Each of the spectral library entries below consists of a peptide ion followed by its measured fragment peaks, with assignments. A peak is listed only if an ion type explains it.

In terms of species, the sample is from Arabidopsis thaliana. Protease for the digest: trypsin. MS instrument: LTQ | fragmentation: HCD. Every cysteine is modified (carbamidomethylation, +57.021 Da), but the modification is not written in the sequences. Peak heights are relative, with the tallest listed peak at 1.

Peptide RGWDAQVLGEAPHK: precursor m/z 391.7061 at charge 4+
129.1020=0.270 y1-H2O,
130.0859=0.168 y1-NH3,
147.1124=0.254 y1,
159.0912=0.074 Imm-W,
266.1605=0.083 y2-H2O,
284.1711=0.148 y2,
319.6657=0.120 y6 2+,
363.2124=0.088 y3-H2O,
372.2132=0.067 a3,
376.2093=0.122 y7 2+,
381.2234=0.382 y3,
400.2094=0.083 b3,
452.2598=0.177 y4,
498.2031=0.058 b4-NH3,
515.2344=1.000 b4,
581.3021=0.078 y5,
586.2723=0.236 b5,
638.3239=0.544 y6,
686.3346=0.071 a6,
714.3314=0.197 b6,
751.4064=0.177 y7
Match probability: 0.99

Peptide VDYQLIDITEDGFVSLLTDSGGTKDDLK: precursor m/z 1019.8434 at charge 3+
120.0808=0.330 Imm-F,
129.1019=0.324 y1-H2O,
130.0866=0.114 y1-NH3,
136.0755=1.000 Imm-Y,
147.1125=0.226 y1,
187.1076=0.098 a2,
201.1225=0.155 int. SL,
215.1018=0.243 b2,
229.1186=0.113 int. ID,
242.1503=0.167 int. QL,
251.1032=0.143 int. DY-CO,
260.1965=0.417 y2,
279.0980=0.129 int. DY,
292.1273=0.787 int. YQ,
346.1257=0.115 int. TED,
375.2253=0.103 y3,
378.1645=0.241 b3,
405.2139=0.199 int. YQL,
407.1552=0.413 int. DYQ,
470.2583=0.157 int. QLID,
490.2544=0.102 y4,
506.2237=0.372 b4,
520.2395=0.466 int. DYQL,
591.3165=0.138 a5,
601.3015=0.105 b5-H2O,
619.3076=0.568 b5,
732.3932=0.151 b6,
833.4384=0.179 y8,
876.9584=0.127 y17 2+,
920.4635=0.465 y9,
990.4592=0.114 y19-NH3 2+,
998.9933=0.147 y19 2+,
1035.4971=0.238 y10,
1049.5146=0.284 y20 2+,
1106.0607=0.133 y21 2+,
1136.5432=0.573 y11,
1154.5674=0.098 y22-H2O 2+,
1163.5753=0.381 y22 2+,
1190.5708=0.096 b10,
1220.1210=0.283 y23 2+,
1249.6210=0.485 y12,
1276.6589=0.161 y24 2+,
1362.7188=0.221 y13,
1449.7380=0.718 y14,
1548.8151=0.268 y15,
1752.9136=0.134 y17
Match probability: 0.99

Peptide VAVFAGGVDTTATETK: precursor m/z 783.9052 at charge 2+
120.0808=0.445 Imm-F,
129.0659=0.046 int. AG,
129.1021=0.298 y1-H2O,
130.0864=0.075 y1-NH3,
143.1177=0.259 a2,
147.1124=0.177 y1,
171.1125=0.896 b2,
191.1176=0.114 int. FA-CO,
219.1126=0.167 int. FA,
219.1486=0.218 int. VF-CO,
247.1435=0.197 int. VF,
248.1601=0.130 y2,
270.1808=0.537 b3,
318.1803=0.355 int. AVF,
359.1909=0.053 y3-H2O,
417.2475=0.070 b4,
478.2497=0.202 y4,
549.2877=0.154 y5,
751.3817=0.221 y7,
866.4083=0.380 y8,
965.4763=0.112 y9,
1022.4970=0.238 y10,
1061.5094=0.106 y11-H2O,
1062.4976=0.048 y11-NH3,
1079.5195=1.000 y11,
1132.5536=0.076 y12-H2O,
1150.5570=0.656 y12,
1279.6040=0.049 y13-H2O,
1297.6257=0.448 y13
Match probability: 0.99

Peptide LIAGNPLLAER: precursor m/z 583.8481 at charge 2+
175.1183=0.342 y1,
199.1798=0.743 a2,
227.1745=0.263 b2,
243.1062=0.069 int. AGN,
349.7108=0.066 y6 2+,
488.2740=0.080 y4,
698.4177=0.410 y6,
812.4470=0.081 y7,
869.4853=0.297 y8,
940.5180=1.000 y9
Match probability: 0.99